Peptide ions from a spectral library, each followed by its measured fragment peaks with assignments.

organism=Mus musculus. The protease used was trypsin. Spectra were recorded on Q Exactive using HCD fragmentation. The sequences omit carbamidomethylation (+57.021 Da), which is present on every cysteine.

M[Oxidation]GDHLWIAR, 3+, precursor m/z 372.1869
BEGIN PEAKS
658.40 | 80 <y5+>
632.38 | 40
545.32 | 417 <y4+>
506.24 | 64 <b5-CH4SO+>
501.34 | 88
489.26 | 48
457.15 | 34 <b4+>
412.13 | 34
398.23 | 41 <y6++>
393.15 | 261 <b4-CH4SO+>
376.12 | 80
375.14 | 52
365.12 | 48
359.24 | 617 <y3+>
357.07 | 524
355.23 | 47
355.07 | 888
350.85 | 198 <parent-CH4SO+++>
346.66 | 63
332.66 | 42
320.10 | 66
310.11 | 49 <internal GDH>
300.17 | 55
292.10 | 70
287.01 | 262
285.01 | 926
272.18 | 83
268.97 | 51
267.00 | 42
264.65 | 68 <y4-NH3++>
256.09 | 42 <b3-CH4SO+>
246.16 | 450 <y2+>
239.15 | 74
229.13 | 77 <y2-NH3+>
217.14 | 76
197.08 | 67
187.14 | 41
187.09 | 53
185.13 | 36
183.08 | 42
175.12 | 317 <y1+>
170.06 | 53
169.13 | 114
169.08 | 46
159.09 | 450 <W immonium>
158.09 | 59 <y1-NH3+>
156.08 | 68
147.11 | 42
141.10 | 51
133.09 | 110
132.08 | 36
130.07 | 85
129.05 | 95
112.09 | 35 <R-NH3 immonium>
111.04 | 38
110.07 | 291 <H immonium>
100.11 | 95
92.06 | 34
91.78 | 41
91.06 | 423
89.06 | 54
86.10 | 1000 <L/I immonium>
84.08 | 40
84.05 | 36
END PEAKS
Confidence: 0.99

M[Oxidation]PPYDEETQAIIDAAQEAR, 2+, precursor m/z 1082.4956
BEGIN PEAKS
1920.91 | 702
1919.87 | 383 <y17+>
1660.80 | 449
1659.77 | 442 <y15+>
1545.75 | 485
1521.76 | 520
1415.71 | 615 <y13+>
1309.66 | 412
1308.64 | 446
1286.68 | 659 <y12+>
1185.63 | 437 <y11+>
1100.56 | 403
1074.00 | 508 <parent-NH3++>
1058.56 | 505
1057.57 | 440 <y10+>
1050.50 | 756 <parent-CH4SO++>
1041.49 | 399
1008.98 | 906 <y18++>
986.53 | 678 <y9+>
960.96 | 432
960.43 | 402
951.46 | 337 <y17-H2O++>
874.45 | 528
873.44 | 1000 <y8+>
760.36 | 960 <y7+>
749.28 | 330 <b6+>
739.33 | 311
667.94 | 289
645.33 | 838 <y6+>
634.24 | 362
574.29 | 325 <y5+>
512.21 | 256
473.20 | 285 <internal PPYD>
430.75 | 239
392.21 | 497
259.87 | 198
256.04 | 209
246.80 | 212
246.16 | 383 <y2+>
238.65 | 214
230.89 | 200
217.10 | 489 <a2+>
211.21 | 207
181.10 | 234 <b2-CH4SO+>
175.12 | 312 <y1+>
165.15 | 152
153.10 | 179
END PEAKS
Confidence: 0.99

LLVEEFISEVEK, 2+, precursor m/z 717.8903
BEGIN PEAKS
1322.67 | 45 <y11+ iso1>
1321.68 | 34 <y11+>
1208.60 | 325 <y10+>
1109.53 | 331 <y9+>
1091.51 | 47
980.49 | 254 <y8+>
963.47 | 31 <y8-NH3+>
962.48 | 24 <y8-H2O+>
875.48 | 29
851.45 | 217 <y7+>
834.38 | 34
731.40 | 26 <b6+>
706.36 | 30
704.38 | 181 <y6+>
686.37 | 22 <y6-H2O+>
618.31 | 39
591.30 | 300 <y5+>
519.24 | 26 <internal EEFI>
505.22 | 22
504.26 | 63 <y4+>
501.23 | 22
486.26 | 25 <y4-H2O+>
477.23 | 38 <internal EFIS>
473.24 | 25
471.24 | 31 <internal LVEE>
459.22 | 21
455.29 | 31 <b4+>
406.16 | 53 <internal EEF>
388.15 | 27 <internal EEF-H2O>
375.22 | 97 <y3+>
372.18 | 22
358.16 | 93 <internal VEE>
356.22 | 25
342.20 | 44 <internal LVE>
330.17 | 22
326.24 | 98 <b3+>
316.15 | 25 <internal SEV>
281.22 | 31
277.12 | 31 <internal EF>
276.15 | 78 <y2+>
259.09 | 53 <internal EE>
258.14 | 68 <y2-H2O+>
243.13 | 37
240.13 | 29
233.16 | 31
229.12 | 271 <internal VE>
227.20 | 22
227.17 | 1000 <b2+>
217.08 | 29 <internal SE>
215.14 | 22
213.16 | 58 <internal LV>
201.12 | 186 <internal IS>
199.18 | 990 <a2+>
199.16 | 25
185.16 | 82 <internal LV-CO>
183.11 | 22 <internal IS-H2O>
173.09 | 44
147.11 | 91 <y1+>
145.10 | 35
130.09 | 45 <y1-NH3+>
129.10 | 58 <y1-H2O+>
120.08 | 123 <F immonium>
110.07 | 23
102.06 | 44 <E immonium>
END PEAKS
Confidence: 0.99

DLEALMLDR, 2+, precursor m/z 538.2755
BEGIN PEAKS
847.43 | 189 <y7+>
770.87 | 93
718.39 | 295 <y6+>
683.63 | 78
647.36 | 153 <y5+>
570.88 | 70
534.27 | 278 <y4+>
505.10 | 82
420.81 | 71
417.04 | 343
416.04 | 213
403.23 | 106 <y3+>
358.16 | 177 <b3+>
346.97 | 130
322.39 | 87
318.19 | 78
301.06 | 546
299.06 | 864
295.11 | 140
261.11 | 196
239.09 | 103
229.12 | 416 <b2+>
221.00 | 68
214.25 | 70
201.12 | 1000 <a2+>
183.11 | 69
175.12 | 297 <y1+>
170.44 | 72
168.06 | 115
167.06 | 265
158.09 | 70 <y1-NH3+>
149.04 | 130
147.11 | 154
146.32 | 65
136.08 | 106
129.10 | 151
123.08 | 98
120.08 | 382
112.83 | 60
110.07 | 70
102.06 | 96 <E immonium>
101.07 | 85
97.06 | 68
95.12 | 63
91.78 | 121
90.14 | 77
87.06 | 74
86.10 | 931 <L/I immonium>
84.08 | 151
84.05 | 149 <E-H2O immonium>
END PEAKS
Confidence: 0.99

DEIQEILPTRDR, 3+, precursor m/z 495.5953
BEGIN PEAKS
986.99 | 55
804.45 | 300
715.39 | 71
692.37 | 91
690.36 | 51
644.34 | 104 <y5+>
632.39 | 57
627.32 | 114 <y5-NH3+>
622.35 | 53
620.85 | 725 <y10++>
584.32 | 55
564.31 | 1000 <y9++>
555.80 | 420 <y9-NH3++>
555.30 | 107 <y9-H2O++>
546.80 | 68
519.31 | 89
510.21 | 51
500.28 | 404 <y8++>
491.28 | 72 <y8-H2O++>
484.75 | 209
480.22 | 60
476.24 | 113
470.24 | 55
457.54 | 63
435.76 | 242 <y7++>
406.23 | 119
379.22 | 166 <y6++>
371.19 | 66 <internal EIQ>
370.54 | 87
355.67 | 70
322.68 | 127 <y5++>
316.17 | 52
258.11 | 83 <internal QE>
245.08 | 716 <b2+>
244.13 | 54
242.15 | 114 <internal IQ>
240.10 | 54 <internal QE-H2O>
227.18 | 55 <internal IL>
225.12 | 79
217.08 | 583 <a2+>
215.14 | 86
213.16 | 162
199.07 | 152
197.13 | 84
185.16 | 282
185.13 | 186
185.09 | 102
183.15 | 67
181.06 | 240
175.12 | 442 <y1+>
175.11 | 51
173.13 | 54
157.13 | 517
147.11 | 157
143.12 | 89
136.08 | 185
133.04 | 62
131.12 | 54
130.09 | 150
129.10 | 174
129.07 | 72
120.08 | 269
112.09 | 58 <R-NH3 immonium>
110.07 | 117
END PEAKS
Confidence: 0.99

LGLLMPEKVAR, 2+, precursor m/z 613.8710
BEGIN PEAKS
1188.59 | 44
1056.63 | 64 <y9+>
988.46 | 28
943.54 | 337 <y8+>
897.55 | 24
896.57 | 26
859.43 | 30
856.43 | 23
830.46 | 185 <y7+>
800.42 | 47
759.42 | 59
707.88 | 29
699.41 | 65 <y6+>
684.36 | 38
651.34 | 38
630.38 | 74
594.80 | 40
517.30 | 38
443.21 | 22
430.21 | 34
397.28 | 59 <b4+>
388.26 | 59
371.23 | 25
371.19 | 29
370.24 | 24
365.22 | 30
314.18 | 41
299.17 | 82
297.12 | 57
294.18 | 29
284.20 | 256 <b3+>
260.20 | 28
256.20 | 778 <a3+>
242.15 | 98
239.18 | 41
227.18 | 23 <internal LL>
225.12 | 59
223.15 | 23
215.14 | 22
211.18 | 51
208.10 | 24
201.12 | 25
201.09 | 40
199.18 | 38 <internal LL-CO>
197.13 | 26
187.14 | 47
186.09 | 138
175.12 | 34 <y1+>
173.13 | 34
169.10 | 33
169.06 | 25
147.11 | 92
143.12 | 1000 <a2+>
136.08 | 24
131.12 | 139
130.09 | 60
129.10 | 84
120.08 | 143
110.07 | 111
102.06 | 38 <E immonium>
101.07 | 46
98.10 | 61
91.78 | 25
86.10 | 656 <L/I immonium>
END PEAKS
Confidence: 0.90